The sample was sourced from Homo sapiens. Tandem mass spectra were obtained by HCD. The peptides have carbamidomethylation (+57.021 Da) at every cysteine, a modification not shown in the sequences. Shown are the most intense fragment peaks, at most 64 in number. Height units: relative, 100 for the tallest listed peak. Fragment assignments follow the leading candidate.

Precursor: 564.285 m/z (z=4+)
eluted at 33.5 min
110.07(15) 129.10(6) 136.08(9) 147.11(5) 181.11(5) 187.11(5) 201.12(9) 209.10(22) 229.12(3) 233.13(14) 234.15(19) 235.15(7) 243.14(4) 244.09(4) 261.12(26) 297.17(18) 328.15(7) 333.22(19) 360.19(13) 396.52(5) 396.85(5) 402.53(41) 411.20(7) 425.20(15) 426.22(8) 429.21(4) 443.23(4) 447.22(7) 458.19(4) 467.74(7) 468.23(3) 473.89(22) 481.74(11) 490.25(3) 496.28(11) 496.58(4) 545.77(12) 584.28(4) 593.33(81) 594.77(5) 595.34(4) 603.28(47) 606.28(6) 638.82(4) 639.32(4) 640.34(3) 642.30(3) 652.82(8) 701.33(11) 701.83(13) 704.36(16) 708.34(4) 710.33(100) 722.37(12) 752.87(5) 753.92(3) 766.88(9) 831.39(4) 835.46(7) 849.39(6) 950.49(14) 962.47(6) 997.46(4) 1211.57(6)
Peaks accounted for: y1+ +K at 147.11, y2+ +S at 234.15, y3+ +V at 333.22, y4+ +Y at 496.28, y5+ +P at 593.33, y5++ at 297.17, y6+ +E at 722.37, y7+ +I at 835.46, y8+ +D at 950.49, b2+ +HA at 209.10, b5+ +HTH at 584.28, b7+ +QH at 849.39, b7++ at 425.20, b8+ +L at 962.47, b8++ at 481.74, b9++ +Q at 545.77, b10++ +D at 603.28, b10+++ at 402.53, b11++ +V at 652.82, b12++ +D at 710.33, b12+++ at 473.89, b13++ +I at 766.88, b14++ +E at 831.39, y1-H2O+ at 129.10, y6-H2O+ at 704.36, b3-H2O+ at 328.15, b10-NH3++ at 594.77, b12-H2O++ at 701.33, a2+ at 181.11, int. VS at 187.11, int. DI-CO at 201.12, int. DI at 229.12, int. PY-CO at 233.13, int. IE at 243.14, int. QD at 244.09, int. PY at 261.12, int. PYV at 360.19, int. PYVS at 447.22, int. QDVD at 458.19, immonium H at 110.07, immonium Y at 136.08, b12-H2O++ M+1 at 701.83
Call: HAHTHQHLQDVDIEPYVSK
Chance of being right: 99%
Competing matches: -
Modifications: none; Organism: Homo sapiens; Order taken from the database: H1-A2, H3-H5, Q6-H7